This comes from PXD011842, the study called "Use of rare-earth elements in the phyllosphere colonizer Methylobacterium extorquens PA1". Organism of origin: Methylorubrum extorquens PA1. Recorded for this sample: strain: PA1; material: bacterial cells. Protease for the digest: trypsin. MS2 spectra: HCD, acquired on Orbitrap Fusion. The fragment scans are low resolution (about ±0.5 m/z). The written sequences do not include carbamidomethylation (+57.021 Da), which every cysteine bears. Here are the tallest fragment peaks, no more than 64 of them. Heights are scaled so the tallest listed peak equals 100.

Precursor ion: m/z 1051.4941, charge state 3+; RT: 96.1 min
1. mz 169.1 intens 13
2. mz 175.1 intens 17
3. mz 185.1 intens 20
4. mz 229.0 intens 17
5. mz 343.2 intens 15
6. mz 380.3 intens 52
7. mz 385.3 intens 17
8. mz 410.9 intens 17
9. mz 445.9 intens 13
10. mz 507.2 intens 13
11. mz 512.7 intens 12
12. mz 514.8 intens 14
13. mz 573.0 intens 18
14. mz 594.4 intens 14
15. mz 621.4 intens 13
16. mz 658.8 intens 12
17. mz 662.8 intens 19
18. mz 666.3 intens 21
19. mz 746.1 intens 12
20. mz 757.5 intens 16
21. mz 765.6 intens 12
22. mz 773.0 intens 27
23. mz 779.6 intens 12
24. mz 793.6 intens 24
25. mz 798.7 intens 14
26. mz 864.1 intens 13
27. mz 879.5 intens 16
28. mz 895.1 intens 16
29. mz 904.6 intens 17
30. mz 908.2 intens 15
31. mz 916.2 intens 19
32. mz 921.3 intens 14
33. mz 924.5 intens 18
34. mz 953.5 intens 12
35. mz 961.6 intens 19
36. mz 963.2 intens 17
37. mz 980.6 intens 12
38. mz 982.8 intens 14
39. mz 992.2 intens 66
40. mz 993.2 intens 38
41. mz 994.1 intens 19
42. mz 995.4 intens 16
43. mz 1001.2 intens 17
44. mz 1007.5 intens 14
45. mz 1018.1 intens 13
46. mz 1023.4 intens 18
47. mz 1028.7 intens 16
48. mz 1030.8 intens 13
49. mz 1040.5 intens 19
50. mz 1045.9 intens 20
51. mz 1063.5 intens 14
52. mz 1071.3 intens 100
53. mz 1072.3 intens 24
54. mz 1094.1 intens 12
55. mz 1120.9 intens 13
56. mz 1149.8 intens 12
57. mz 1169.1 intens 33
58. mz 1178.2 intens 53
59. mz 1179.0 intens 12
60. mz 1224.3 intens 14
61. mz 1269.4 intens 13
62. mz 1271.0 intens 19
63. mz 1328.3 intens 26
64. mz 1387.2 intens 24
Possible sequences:
- ALAQNNWDVGTPAYQAANAAMKDMMTAAAR | probable
PTMs: none; Formula: C133H210N40O43S3; Theoretical neutral mass: 3151.4638 Da; Cleavages seen: 9 of 29; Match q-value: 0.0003; Neutral mass: 3151.460 Da
Explained peaks:
- 175.1: y1
- 185.1: b2
- 229.0: y2-NH3
- 908.2: y17 2+
- 992.2: y19 2+
- 1071.3: y21 2+
- 1120.9: y22 2+
- 1169.1: y23-H2O 2+
- 1178.2: y23 2+
- 1271.0: y24 2+
- 1328.3: y25 2+